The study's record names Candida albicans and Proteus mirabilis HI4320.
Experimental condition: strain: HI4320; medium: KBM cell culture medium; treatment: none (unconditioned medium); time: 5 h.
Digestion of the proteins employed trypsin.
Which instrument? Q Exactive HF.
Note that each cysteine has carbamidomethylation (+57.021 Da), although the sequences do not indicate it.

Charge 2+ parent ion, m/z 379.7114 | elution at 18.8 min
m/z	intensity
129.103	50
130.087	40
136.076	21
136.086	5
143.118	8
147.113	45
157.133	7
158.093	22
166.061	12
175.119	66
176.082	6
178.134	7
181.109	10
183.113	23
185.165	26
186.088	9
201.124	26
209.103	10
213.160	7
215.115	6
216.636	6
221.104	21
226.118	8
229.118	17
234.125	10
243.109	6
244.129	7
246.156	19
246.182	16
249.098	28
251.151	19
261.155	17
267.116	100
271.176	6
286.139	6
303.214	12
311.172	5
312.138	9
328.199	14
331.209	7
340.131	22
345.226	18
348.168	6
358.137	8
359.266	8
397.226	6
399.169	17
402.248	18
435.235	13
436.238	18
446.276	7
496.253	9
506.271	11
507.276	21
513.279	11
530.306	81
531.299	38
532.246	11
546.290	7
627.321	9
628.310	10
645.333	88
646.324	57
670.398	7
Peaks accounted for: 175.12 -> y1 +R, 345.23 -> y3 +GI, 530.31 -> y5 +GQ, 645.33 -> y6 +D, 229.12 -> b2 +ID, 286.14 -> b3 +G, 158.09 -> y1-NH3, 271.18 -> y2-NH3, 328.20 -> y3-NH3, 513.28 -> y5-NH3, 627.32 -> y6-H2O, 628.31 -> y6-NH3, 201.12 -> a2, 243.11 -> internal GQG, 358.14 -> internal DGQG
Assignment: IDGQGIR
Assignment confidence: 99%
PTMs: none | Theoretical neutral mass: 757.4083 Da | Bond coverage: 5 of 6 | Observed mass: 757.408 Da